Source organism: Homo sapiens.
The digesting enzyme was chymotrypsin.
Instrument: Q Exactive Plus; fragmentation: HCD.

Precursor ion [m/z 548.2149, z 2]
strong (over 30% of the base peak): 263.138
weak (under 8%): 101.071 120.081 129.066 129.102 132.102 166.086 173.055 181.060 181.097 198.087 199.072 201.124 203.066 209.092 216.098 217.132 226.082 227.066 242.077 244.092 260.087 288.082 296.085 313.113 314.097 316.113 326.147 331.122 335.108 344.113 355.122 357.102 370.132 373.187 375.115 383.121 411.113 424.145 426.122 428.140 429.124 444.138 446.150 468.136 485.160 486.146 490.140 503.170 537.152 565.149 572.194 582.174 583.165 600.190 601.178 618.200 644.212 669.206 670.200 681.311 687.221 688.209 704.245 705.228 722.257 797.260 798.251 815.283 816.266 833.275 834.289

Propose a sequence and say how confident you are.
QDSDGDSQPF
Posterior probability: 0.99
Competing matches: none close

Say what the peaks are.
  101.071 a1
  120.081 imm F
  166.086 y1
  173.055 DG internal
  203.066 DS internal
  216.098 a2
  226.082 b2-H2O
  227.066 b2-NH3
  242.077 SDG-H2O internal
  244.092 b2
  260.087 SDG internal
  263.138 y2
  288.082 DGD internal
  313.113 b3-H2O
  314.097 b3-NH3
  331.122 b3
  373.187 y3-H2O
  375.115 DSDG internal
  428.140 b4-H2O
  429.124 b4-NH3
  446.150 b4
  485.160 b5-H2O
  486.146 b5-NH3
  503.170 b5
  600.190 b6-H2O
  601.178 b6-NH3
  618.200 b6
  687.221 b7-H2O
  688.209 b7-NH3
  705.228 b7
  815.283 b8-H2O
  816.266 b8-NH3

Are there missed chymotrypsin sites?
Missed cleavages: none.